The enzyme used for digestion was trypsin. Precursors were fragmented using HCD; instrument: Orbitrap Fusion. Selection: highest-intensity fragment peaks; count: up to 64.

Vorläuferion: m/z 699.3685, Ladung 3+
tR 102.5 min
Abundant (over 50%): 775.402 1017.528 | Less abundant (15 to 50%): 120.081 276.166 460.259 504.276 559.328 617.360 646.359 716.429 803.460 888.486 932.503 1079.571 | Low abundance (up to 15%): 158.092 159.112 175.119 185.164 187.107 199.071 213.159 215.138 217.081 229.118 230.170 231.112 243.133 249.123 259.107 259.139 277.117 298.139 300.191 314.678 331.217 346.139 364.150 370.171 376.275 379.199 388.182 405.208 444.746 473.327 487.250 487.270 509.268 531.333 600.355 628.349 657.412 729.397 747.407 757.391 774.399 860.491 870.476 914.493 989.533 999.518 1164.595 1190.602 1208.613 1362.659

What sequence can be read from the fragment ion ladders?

Taking the precursor at m/z 699.3685 with its charge of 3+, we get a neutral mass of 2095.084 Da.

y series read C-terminus first; origin at water plus a proton (19.018):
y1 175.119: +156.101 = R
y2 276.166: +101.047 = T
y3 405.208: +129.042 = E
y4 504.276: +99.068 = V
y5 617.360: +113.084 = L/I
y6 716.429: +99.069 = V
y7 803.460: +87.031 = S
y8 932.503: +129.043 = E
y9 1079.571: +147.068 = F
y10 1208.613: +129.042 = E
Delta (MH+ - last y): 887.48 = unidentified residues

b ladder from the N-terminus, baseline proton = 1.007:
b1 331.217: +330.210 = T with the terminal +229.16
b2 460.259: +129.042 = E
b3 559.328: +99.069 = V
b4 646.359: +87.031 = S
b5 775.402: +129.043 = E
b6 888.486: +113.084 = L/I
b7 1017.528: +129.042 = E
b8 1164.595: +147.067 = F

The peptide [TMT6plex]-TEVSEIEFESVIVETR is the match, with a theoretical mass of 2095.089 Da. The ladders do not distinguish L from I.

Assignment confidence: very high, 99%
Fragment annotation: 120.08: imm. F, 158.09: y1-NH3, 159.11: internal-VS-CO, 175.12: y1, 185.16: internal-VI-CO, 187.11: internal-VS, 199.07: internal-SE-H2O, 213.16: internal-VI, 215.14: internal-EI-CO, 217.08: internal-SE, 229.12: internal-EV, 230.17: intact tag, 243.13: internal-EI, 249.12: internal-EF-CO, 259.11: internal-EF-H2O, 259.14: y2-NH3, 276.17: y2, 277.12: internal-EF, 300.19: internal-SVI, 331.22: b1, 346.14: internal-FES-H2O, 364.15: internal-FES, 388.18: y3-NH3, 405.21: y3, 460.26: b2, 487.25: y4-NH3, 504.28: y4, 531.33: a3, 559.33: b3, 617.36: y5, 628.35: b4-H2O, 646.36: b4, 716.43: y6, 747.41: a5, 757.39: b5-H2O, 775.40: b5, 803.46: y7, 860.49: a6, 870.48: b6-H2O, 888.49: b6, 914.49: y8-H2O, 932.50: y8, 989.53: a7, 999.52: b7-H2O, 1017.53: b7, 1079.57: y9, 1164.60: b8, 1190.60: y10-H2O, 1208.61: y10, 1362.66: b10-H2O